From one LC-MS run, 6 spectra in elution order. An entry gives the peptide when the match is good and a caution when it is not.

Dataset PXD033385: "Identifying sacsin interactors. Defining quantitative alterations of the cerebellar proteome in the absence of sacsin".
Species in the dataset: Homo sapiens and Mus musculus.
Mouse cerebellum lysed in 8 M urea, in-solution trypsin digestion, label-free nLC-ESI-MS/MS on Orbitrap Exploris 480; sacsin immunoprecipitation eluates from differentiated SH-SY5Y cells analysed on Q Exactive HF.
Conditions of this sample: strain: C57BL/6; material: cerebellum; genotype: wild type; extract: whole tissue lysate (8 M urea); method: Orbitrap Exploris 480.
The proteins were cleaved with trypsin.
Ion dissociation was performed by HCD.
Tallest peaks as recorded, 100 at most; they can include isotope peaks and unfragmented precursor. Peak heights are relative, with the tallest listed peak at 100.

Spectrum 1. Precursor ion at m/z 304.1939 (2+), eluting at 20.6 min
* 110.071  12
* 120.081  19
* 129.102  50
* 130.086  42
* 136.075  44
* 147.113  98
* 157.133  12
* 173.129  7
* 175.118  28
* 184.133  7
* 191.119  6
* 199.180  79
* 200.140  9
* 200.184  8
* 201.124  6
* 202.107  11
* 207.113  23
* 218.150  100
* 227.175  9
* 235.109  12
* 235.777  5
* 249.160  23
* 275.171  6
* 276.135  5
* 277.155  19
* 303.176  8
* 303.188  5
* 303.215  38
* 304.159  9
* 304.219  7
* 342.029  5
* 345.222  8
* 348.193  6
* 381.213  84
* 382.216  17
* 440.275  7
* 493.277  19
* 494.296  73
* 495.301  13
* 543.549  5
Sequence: none found

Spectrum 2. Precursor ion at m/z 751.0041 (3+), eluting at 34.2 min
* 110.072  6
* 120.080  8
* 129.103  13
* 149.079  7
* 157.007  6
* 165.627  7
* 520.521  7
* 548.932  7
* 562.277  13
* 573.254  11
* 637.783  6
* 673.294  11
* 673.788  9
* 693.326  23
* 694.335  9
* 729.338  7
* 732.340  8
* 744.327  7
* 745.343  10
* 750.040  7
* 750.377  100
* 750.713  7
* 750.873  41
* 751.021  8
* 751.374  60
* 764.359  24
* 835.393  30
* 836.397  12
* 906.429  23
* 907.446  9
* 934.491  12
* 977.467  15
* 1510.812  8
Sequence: [Acetyl]-SDQKKEEEEEAAAAMATEGGK (probable, 90%)
Peak assignments:
y9	835.393
y8	764.359
y10	906.429
y7	693.326
y11	977.467
y6	562.277
y1-H2O	129.103
y9 iso1	836.397
b9²⁺	573.254
b11²⁺	673.294
precursor-NH3³⁺	745.343
y7 iso1	694.335
y14-H2O²⁺	673.788
b13²⁺	744.327
b10²⁺	637.783

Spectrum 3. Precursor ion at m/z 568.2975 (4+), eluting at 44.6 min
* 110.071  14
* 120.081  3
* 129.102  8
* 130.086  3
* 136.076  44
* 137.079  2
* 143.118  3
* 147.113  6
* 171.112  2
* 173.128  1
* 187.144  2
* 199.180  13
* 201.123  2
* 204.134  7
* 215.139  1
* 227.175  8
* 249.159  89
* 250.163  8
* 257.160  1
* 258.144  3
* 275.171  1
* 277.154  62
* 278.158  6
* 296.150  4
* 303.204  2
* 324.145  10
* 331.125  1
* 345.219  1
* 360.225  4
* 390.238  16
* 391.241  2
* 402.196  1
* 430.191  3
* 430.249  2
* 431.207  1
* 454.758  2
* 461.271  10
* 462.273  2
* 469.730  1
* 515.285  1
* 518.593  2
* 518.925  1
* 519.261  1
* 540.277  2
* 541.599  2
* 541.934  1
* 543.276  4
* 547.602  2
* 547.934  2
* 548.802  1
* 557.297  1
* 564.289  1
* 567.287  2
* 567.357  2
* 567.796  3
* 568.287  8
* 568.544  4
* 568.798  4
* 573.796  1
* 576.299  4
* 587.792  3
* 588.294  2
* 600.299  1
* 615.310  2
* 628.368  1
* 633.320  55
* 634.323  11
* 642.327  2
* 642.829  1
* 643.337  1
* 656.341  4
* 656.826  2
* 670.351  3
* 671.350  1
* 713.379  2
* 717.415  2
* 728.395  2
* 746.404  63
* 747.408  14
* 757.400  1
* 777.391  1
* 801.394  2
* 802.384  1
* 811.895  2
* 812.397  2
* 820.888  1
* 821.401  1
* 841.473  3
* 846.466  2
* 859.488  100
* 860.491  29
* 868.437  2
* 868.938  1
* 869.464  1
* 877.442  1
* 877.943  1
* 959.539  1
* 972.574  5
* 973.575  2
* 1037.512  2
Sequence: RLAEAEMHVHHLESLLEQK (probable, 90%)
Peak assignments:
imm H	110.071
y1-H2O	129.102
y1	147.113
y1-NH3	130.086
b10²⁺	587.792
b6	670.351
y2-NH3	258.144
b7	801.394
y7	846.466
y6	717.415
b10²⁺ iso1	588.294
b14³⁺ iso1	547.934
b14³⁺	547.602
b15-H2O²⁺	868.437
b13³⁺	518.593
b14-H2O²⁺ iso1	812.397
b14-H2O²⁺	811.895
b9	1037.512
b6 iso1	671.350
precursor³⁺	757.400
b15²⁺	877.442
b15-H2O²⁺ iso1	868.938
b13²⁺	777.391
y2	275.171
b13³⁺ iso1	518.925
b8²⁺	469.730
b13³⁺ iso2	519.261
b15²⁺ iso1	877.943
y2-H2O	257.160
y9²⁺	548.802
y8	959.539

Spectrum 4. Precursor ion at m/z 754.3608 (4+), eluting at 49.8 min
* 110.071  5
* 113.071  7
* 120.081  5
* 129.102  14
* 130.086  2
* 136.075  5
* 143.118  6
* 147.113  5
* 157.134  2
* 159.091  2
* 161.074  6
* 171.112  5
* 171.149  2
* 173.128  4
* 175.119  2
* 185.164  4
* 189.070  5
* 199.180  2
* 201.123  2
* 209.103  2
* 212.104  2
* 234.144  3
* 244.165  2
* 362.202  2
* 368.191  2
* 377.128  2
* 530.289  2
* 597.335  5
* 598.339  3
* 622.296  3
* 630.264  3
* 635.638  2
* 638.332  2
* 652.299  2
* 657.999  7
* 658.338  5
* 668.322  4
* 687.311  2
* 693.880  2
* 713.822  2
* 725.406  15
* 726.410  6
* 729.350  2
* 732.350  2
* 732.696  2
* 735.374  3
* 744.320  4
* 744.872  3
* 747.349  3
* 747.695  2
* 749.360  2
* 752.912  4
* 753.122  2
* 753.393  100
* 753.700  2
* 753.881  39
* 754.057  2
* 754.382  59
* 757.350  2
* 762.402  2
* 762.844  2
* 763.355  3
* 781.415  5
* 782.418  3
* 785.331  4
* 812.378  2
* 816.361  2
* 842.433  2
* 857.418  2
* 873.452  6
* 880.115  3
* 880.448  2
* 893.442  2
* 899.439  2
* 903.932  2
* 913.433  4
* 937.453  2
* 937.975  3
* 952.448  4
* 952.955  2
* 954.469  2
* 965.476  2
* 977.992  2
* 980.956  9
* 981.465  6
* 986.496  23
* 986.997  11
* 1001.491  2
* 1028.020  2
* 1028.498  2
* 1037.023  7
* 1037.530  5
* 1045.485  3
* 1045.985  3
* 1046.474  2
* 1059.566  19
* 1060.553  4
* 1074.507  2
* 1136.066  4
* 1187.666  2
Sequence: GMMGPGVNPTTPESDENLKPSLSAEIQSK (probable, 90%)
Peak assignments:
y18²⁺	986.496
y10	1059.566
y1-H2O	129.102
y18²⁺ iso1	986.997
y18³⁺	657.999
y19²⁺	1037.023
y16²⁺	873.452
a2	161.074
y18³⁺ iso1	658.338
y1	147.113
b2	189.070
y19²⁺ iso1	1037.530
y21²⁺	1136.066
b8	744.320
y17²⁺	937.975
b7	630.264
y2	234.144
y25³⁺	880.115
y19-H2O²⁺	1028.020
y10²⁺	530.289
y11	1187.666
y7	762.402
y1-NH3	130.086
y19-NH3²⁺	1028.498
int PGVN	368.191
y25³⁺ iso1	880.448
int GPG	212.104
y18-NH3²⁺	977.992
y3	362.202
b4	377.128

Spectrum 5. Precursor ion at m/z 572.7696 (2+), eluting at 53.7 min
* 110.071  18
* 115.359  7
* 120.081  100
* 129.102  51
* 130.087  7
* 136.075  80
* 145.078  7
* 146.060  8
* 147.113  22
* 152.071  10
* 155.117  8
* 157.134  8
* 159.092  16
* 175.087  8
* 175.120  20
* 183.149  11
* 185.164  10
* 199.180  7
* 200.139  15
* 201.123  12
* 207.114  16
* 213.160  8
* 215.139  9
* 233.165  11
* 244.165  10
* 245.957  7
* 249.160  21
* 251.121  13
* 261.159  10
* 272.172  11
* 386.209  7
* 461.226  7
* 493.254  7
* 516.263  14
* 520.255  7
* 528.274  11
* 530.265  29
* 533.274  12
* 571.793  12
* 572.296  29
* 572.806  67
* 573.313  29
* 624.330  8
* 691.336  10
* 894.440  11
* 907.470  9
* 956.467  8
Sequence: no confident match

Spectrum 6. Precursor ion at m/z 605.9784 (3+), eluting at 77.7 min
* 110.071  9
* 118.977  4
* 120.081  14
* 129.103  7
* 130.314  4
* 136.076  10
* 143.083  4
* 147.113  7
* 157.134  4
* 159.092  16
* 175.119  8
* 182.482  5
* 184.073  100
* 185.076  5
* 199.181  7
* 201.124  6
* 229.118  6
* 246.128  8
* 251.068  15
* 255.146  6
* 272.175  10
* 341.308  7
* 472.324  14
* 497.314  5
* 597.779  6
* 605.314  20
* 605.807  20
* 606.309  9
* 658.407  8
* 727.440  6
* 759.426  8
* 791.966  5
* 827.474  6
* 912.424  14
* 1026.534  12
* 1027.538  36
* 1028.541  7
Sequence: not identified